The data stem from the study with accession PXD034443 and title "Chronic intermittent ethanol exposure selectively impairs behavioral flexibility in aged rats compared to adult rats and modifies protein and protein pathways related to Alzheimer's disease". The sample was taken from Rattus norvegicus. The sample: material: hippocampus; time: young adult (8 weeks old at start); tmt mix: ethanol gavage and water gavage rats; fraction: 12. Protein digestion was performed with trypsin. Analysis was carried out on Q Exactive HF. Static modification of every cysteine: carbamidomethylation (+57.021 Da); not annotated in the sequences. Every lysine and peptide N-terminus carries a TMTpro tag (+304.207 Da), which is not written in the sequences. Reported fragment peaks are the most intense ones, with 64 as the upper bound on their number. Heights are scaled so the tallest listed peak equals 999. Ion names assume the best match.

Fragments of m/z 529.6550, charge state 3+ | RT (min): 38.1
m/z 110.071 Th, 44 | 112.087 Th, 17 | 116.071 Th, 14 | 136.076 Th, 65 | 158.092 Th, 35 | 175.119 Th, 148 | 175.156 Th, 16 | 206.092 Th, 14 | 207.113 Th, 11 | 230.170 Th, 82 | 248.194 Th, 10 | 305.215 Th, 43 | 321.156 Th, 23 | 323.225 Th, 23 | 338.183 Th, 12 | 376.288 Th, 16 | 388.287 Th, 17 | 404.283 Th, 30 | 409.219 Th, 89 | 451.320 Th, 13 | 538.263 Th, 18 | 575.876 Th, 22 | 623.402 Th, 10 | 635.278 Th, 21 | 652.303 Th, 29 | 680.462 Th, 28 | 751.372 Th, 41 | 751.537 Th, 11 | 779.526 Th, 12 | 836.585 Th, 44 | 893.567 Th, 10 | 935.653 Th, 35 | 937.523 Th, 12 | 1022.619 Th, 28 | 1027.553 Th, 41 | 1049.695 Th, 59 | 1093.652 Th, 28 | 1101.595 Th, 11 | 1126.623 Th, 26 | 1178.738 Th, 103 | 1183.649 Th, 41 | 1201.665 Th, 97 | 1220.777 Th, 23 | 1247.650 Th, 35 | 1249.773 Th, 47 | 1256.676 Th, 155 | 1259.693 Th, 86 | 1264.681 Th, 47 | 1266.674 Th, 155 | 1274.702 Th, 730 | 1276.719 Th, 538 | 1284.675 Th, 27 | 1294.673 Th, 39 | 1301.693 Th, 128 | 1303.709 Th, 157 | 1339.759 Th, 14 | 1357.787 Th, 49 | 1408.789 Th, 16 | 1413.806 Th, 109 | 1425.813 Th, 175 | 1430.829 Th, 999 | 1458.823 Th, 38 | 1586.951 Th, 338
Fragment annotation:
| m/z | ion |
|---|---|
| 175.119 | y1 |
| 338.183 | y2 |
| 409.219 | y3 |
| 538.263 | y4 |
| 652.303 | y5 |
| 751.372 | y6 |
| 404.283 | b1 |
| 836.585 | b2 |
| 935.653 | b3 |
| 1049.695 | b4 |
| 1178.738 | b5 |
| 1249.773 | b6 |
| 158.092 | y1-NH3 |
| 321.156 | y2-NH3 |
| 635.278 | y5-NH3 |
| 376.288 | a1 |
| 1586.951 | p |
| 112.087 | R-NH3 immonium |
| 136.076 | Y immonium |
| 305.215 | cleaved tag |
Peptide: VKVNEAYR
ID confidence: near certain, 99%
Mass error: -0.3 ppm; Share of listed intensity explained: 23%; Backbone bonds with an ion: 7 of 7; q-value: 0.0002; Taxon: Rattus norvegicus; Neutral mass: 1585.943 Da; Stretches of unproven order: none